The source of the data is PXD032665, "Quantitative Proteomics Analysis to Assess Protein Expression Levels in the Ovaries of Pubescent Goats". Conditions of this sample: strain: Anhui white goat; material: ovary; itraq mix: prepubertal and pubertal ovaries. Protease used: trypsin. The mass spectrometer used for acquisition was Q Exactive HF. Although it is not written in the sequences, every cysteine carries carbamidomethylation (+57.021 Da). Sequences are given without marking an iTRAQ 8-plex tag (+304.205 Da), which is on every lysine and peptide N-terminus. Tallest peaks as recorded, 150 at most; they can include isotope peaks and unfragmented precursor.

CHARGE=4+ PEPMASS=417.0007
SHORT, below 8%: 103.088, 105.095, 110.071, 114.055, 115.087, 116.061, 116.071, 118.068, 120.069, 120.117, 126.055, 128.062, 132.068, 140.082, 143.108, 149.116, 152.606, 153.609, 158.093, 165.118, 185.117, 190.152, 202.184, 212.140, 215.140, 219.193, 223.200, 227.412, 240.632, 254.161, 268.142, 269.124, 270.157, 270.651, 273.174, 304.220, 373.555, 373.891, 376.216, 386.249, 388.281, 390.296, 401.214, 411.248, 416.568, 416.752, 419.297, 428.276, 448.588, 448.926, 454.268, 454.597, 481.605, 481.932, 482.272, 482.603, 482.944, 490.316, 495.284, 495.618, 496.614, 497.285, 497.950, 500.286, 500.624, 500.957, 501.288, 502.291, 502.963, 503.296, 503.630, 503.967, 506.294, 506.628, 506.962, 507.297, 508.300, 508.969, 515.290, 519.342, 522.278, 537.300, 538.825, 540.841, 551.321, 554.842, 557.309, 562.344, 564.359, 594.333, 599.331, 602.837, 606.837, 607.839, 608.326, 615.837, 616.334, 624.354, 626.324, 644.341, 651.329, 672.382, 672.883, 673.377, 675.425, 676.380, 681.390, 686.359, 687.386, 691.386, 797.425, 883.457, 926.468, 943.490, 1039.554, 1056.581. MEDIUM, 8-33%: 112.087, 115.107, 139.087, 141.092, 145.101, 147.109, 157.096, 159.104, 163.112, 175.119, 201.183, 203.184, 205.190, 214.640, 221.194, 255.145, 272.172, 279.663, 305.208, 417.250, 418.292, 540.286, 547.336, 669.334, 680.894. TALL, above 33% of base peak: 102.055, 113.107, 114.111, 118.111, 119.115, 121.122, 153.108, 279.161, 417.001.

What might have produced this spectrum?
LEKEERPR (0.99)

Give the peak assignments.
119.12 [reporter ion] | 121.12 [reporter ion] | 118.11 [reporter ion] | 113.11 [reporter ion] | 114.11 [reporter ion] | 417.00 [precursor++++] | 279.16 [y4++] | 102.06 [imm(E)] | 115.11 [reporter ion] | 272.17 [y2] | 417.25 [precursor++++ 13C] | 175.12 [y1] | 214.64 [y3++] | 112.09 [imm(R-NH3)] | 255.15 [y2-NH3] | 669.33 [y5-NH3] | 547.34 [b2] | 279.66 [y4++ 13C] | 540.29 [y4-NH3] | 373.56 [y6+++] | 270.16 [y4-H2O++] | 254.16 [y2-H2O] | 411.25 [y3-NH3] | 551.32 [y6-NH3++] | 554.84 [b4++] | 120.12 [reporter ion] | 615.84 [y7-NH3++] | 390.30 [a1] | 490.32 [b3++] | 624.35 [y7++] | 158.09 [y1-NH3] | 373.89 [y6+++ 13C] | 557.31 [y4] | 273.17 [y2 13C] | 616.33 [y7-NH3++ 13C] | 215.14 [y3++ 13C] | 686.36 [y5] | 428.28 [y3] | 270.65 [y4-NH3++] | 519.34 [a2]

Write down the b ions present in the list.
b2, b3 and b4.